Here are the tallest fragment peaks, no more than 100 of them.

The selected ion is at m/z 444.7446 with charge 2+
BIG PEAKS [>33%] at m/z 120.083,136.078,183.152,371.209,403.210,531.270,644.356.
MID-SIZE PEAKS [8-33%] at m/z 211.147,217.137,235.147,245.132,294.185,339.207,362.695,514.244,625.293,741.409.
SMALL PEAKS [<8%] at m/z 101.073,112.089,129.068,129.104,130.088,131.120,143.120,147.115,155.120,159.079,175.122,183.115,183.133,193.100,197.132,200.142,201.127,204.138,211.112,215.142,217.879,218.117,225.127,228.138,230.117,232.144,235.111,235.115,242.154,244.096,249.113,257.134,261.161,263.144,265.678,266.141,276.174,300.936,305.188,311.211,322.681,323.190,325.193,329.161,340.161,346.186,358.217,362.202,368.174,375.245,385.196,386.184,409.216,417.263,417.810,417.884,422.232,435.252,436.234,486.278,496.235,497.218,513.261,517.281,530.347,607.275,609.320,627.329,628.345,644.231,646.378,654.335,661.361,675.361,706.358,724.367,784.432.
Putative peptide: FPLQGNGR
Confidence: 99%
Other candidates: nothing close
Modifications: none
Elemental formula: C39H61N13O11
Calculated monoisotopic mass: 887.4613 Da
Matched intensity: 71%
Backbone bonds with an ion: 7 of 7
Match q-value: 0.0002
Source protein: Dihydrolipoyl dehydrogenase (lpdA, A0AAW9K3A7)
Location: 381-388
Protein's organism: Carnobacterium maltaromaticum
Precursor neutral mass: 887.475 Da
Order not fixed by the main ion series: none
Ion assignments: 175.122 is y1, 232.144 is y2, 346.186 is y3, 403.210 is y4, 531.270 is y5, 266.141 is y5(2+), 644.356 is y6, 322.681 is y6(2+), 741.409 is y7, 371.209 is y7(2+), 245.132 is b2, 358.217 is b3, 486.278 is b4, 329.161 is y3-NH3, 385.196 is y4-H2O, 386.184 is y4-NH3, 514.244 is y5-NH3, 627.329 is y6-NH3, 362.695 is y7-NH3(2+), 217.137 is a2, 436.234 is prec-NH3(2+), 183.152 is internal PL-CO, 211.147 is internal PL, 242.154 is internal LQ, 339.207 is internal PLQ, 101.073 is imm. Q, 112.089 is imm. R-NH3, 120.083 is imm. F

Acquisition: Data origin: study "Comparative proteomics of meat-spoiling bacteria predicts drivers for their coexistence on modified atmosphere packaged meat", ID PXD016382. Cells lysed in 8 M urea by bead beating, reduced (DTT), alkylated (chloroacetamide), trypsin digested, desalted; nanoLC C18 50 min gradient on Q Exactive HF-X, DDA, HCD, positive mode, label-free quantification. Recorded for this sample: material: bacterial cells; medium: meat simulation medium; time: exponential growth phase. For digestion, trypsin was used. Instrument: Q Exactive HF-X, HCD.